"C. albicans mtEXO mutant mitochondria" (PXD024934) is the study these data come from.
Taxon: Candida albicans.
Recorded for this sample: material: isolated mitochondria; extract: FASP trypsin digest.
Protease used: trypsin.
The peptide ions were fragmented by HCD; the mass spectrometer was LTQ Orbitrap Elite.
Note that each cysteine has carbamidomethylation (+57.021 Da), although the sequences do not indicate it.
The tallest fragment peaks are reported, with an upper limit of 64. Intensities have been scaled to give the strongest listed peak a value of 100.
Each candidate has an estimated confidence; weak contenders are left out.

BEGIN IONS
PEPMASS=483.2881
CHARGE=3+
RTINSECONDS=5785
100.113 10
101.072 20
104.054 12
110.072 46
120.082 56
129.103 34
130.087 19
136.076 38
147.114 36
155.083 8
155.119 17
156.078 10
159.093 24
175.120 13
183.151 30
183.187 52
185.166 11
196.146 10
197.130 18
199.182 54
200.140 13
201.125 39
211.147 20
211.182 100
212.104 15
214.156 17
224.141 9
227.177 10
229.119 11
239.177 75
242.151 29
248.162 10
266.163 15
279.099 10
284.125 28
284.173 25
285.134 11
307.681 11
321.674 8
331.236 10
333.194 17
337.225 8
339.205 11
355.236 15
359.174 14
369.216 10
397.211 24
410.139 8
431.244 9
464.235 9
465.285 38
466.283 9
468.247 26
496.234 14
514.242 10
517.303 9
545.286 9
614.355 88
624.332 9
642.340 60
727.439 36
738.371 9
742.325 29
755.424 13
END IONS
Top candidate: QLIQPLLPNFHK [high]
PTMs: none; Calculated monoisotopic mass: 1446.8347 Da; Explained intensity: 35%; Source protein: ATP-dependent (S)-NAD(P)H-hydrate dehydratase (CAALFM_C602030CA, Q59M69); Location: 16-27; Protein's organism: Candida albicans; Residues whose order the peaks leave open: Q1-L2, Q4-L6
Marked peaks: 147.114 y1; 284.173 y2; 431.244 y3; 545.286 y4; 642.340 y5; 321.674 y5^2; 755.424 y6; 242.151 b2; 355.236 b3; 129.103 y1-18; 130.087 y1-17; 266.163 y2-18; 224.141 b2-18; 337.225 b3-18; 465.285 b4-18; 101.072 a1; 214.156 a2; 339.205 int. IQP; 359.174 int. PNF; 496.234 int. PNFH; 110.072 Imm-H; 120.082 Imm-F